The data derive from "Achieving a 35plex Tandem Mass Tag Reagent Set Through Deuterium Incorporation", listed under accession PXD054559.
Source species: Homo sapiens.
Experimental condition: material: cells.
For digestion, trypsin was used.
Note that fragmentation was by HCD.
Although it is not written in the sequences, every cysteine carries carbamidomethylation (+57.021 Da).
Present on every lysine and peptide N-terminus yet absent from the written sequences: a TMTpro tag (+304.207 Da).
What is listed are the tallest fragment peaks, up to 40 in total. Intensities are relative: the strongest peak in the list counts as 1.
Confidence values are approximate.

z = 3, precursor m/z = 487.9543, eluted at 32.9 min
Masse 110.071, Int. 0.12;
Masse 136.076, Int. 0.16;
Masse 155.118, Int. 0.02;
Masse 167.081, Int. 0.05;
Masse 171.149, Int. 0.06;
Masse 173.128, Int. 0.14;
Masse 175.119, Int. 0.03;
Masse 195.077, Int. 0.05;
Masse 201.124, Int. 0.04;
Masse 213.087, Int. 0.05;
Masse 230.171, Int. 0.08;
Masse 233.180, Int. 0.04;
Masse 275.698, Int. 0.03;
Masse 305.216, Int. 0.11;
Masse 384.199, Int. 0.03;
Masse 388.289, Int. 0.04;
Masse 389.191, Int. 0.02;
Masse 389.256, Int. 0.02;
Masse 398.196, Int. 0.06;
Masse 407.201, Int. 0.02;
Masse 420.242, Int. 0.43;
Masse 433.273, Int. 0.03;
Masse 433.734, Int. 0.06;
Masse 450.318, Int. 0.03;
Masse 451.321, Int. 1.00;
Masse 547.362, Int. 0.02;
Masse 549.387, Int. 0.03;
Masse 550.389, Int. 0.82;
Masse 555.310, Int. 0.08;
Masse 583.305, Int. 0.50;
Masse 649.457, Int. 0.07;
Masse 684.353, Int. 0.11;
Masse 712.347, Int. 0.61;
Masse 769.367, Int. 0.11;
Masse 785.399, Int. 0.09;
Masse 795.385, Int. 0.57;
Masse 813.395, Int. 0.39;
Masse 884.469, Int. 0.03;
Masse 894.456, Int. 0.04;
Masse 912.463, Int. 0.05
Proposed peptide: DYETVVK - very strong, 99%
Modifications: only the fixed ones
Formula: C54[13C]14H110N10[15N]4O20
Calculated mass: 1460.8372 Da
Intensity explained: 84%
Backbone bonds with an ion: 6 of 6
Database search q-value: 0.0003
Precursor neutral mass: 1460.841 Da
Order taken from the database: none
Fragment ions:
y1 451.321
y2 550.389
y2^2+ 275.698
y3 649.457
b1 420.242
b2 583.305
b3 712.347
b4 813.395
b5 912.463
b4-H2O 795.385
b5-H2O 894.456
a2 555.310
a3 684.353
a4 785.399
a5 884.469
internal TV-CO 173.128
internal TV 201.124
immonium Y 136.076
tag ion 305.216